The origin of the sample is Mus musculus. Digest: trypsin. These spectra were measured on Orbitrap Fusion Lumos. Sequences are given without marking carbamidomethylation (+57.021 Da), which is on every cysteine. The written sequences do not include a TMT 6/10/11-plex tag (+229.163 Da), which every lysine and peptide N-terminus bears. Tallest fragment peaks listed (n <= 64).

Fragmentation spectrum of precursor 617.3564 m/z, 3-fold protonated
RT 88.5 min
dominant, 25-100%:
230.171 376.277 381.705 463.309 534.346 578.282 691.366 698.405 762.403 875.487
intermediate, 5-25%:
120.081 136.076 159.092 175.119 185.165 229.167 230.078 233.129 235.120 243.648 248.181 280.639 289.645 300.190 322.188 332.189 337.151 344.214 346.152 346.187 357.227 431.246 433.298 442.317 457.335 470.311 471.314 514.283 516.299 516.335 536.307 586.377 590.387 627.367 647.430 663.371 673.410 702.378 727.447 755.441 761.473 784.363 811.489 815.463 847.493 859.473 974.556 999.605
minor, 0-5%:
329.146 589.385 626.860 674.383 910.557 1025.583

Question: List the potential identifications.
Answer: NSM(ox)IALVDNLASK (confidence 0.99)

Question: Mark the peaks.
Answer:
534.346  y3
762.403  b5
230.171  tag ion
463.309  y2
578.282  b3
691.366  b4
376.277  y1
875.487  b6
698.405  b5-CH4SO
811.489  b6-CH4SO
647.430  y4
627.367  b4-CH4SO
431.246  b2
663.371  a4
514.283  b3-CH4SO
230.078  int(DN)
859.473  y6-NH3
761.473  y5
516.335  y3-H2O
344.214  b1
847.493  a6
974.556  b7
329.146  int(VDN)
910.557  b7-CH4SO
1025.583  b8-CH4SO
Probably mixed in: SAGAWIIHPYSDFR, charge 3, m/z 616.99; its peaks: y1 175.119, y2 322.188, b4 516.299, b5 702.378, y6 784.363, b6 815.463